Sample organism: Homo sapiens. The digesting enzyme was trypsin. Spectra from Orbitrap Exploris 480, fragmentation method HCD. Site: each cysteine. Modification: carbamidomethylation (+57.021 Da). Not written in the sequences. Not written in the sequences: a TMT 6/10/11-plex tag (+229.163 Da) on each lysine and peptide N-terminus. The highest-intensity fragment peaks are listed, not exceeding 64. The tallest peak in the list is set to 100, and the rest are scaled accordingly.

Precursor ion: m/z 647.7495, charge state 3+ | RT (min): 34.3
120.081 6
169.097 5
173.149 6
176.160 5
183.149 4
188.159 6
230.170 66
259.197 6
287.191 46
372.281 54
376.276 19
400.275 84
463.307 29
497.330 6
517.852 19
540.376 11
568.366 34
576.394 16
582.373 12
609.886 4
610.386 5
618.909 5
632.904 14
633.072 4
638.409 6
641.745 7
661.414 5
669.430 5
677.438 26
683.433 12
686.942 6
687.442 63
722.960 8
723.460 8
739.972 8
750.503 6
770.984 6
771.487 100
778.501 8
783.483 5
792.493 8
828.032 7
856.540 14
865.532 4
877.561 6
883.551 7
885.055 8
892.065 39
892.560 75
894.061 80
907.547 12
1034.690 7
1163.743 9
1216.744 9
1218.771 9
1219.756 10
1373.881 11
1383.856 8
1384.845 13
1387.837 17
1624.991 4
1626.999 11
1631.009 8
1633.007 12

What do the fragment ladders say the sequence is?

Charge 3+ and m/z 647.7495 put the neutral mass of the precursor at 1940.227 Da.

y ladder, starting at 19.018 for water plus a proton, read from the C-terminus:
y1 376.276: +357.258 = K(+229.16)
y2 463.307: +87.031 = S
y3 576.394: +113.087 = L/I
y4 677.438: +101.044 = T
y5 1034.690: +357.252 = K(+229.16)
y6 1163.743: +129.053 = E
y8 1373.881: +210.138 = a gap (could be L/I + P, in either order)
From the final y ion to the full peptide (MH+): 567.35 = residues not identified by this step

Here is the b series, read from the N-terminus and starting from a proton (1.007):
b1 287.191: +286.184 = G with the terminal +229.16
b2 400.275: +113.084 = L/I
b3 497.330: +97.055 = P
b4 568.366: +71.036 = A
b6 778.501: +210.135 = a gap (could be L/I + P, in either order)
b7 907.547: +129.046 = E

Reading, N- to C-terminus: GLPA<gap 210.135>EKTLSK (unresolved stretches are given as masses). I and L are not distinguished.

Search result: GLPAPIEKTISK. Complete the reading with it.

PI accounts for the 210.135 gap (calc. 210.137).
The whole peptide comes to 1940.228 Da, against 1940.227 measured.

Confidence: very strong
Fragment annotation: y10²⁺ at 771.49; b2 at 400.28; tag ion at 230.17; y8²⁺ at 687.44; a2 at 372.28; b1 at 287.19; b4 at 568.37; y2 at 463.31; y4 at 677.44; y1 at 376.28; y5²⁺ at 517.85; y3 at 576.39; b8²⁺ at 632.90; b9²⁺ at 683.43; y6²⁺ at 582.37; b7 at 907.55; y8 at 1373.88; y6 at 1163.74; y9²⁺ isotope at 723.46; b10²⁺ at 739.97; y9²⁺ at 722.96; b6 at 778.50; y5 at 1034.69; y11²⁺ at 828.03; p-H2O³⁺ at 641.75; a1 at 259.20; b3 at 497.33; a6 at 750.50; int PA at 169.10; b11²⁺ at 783.48; int PAPIEK at 865.53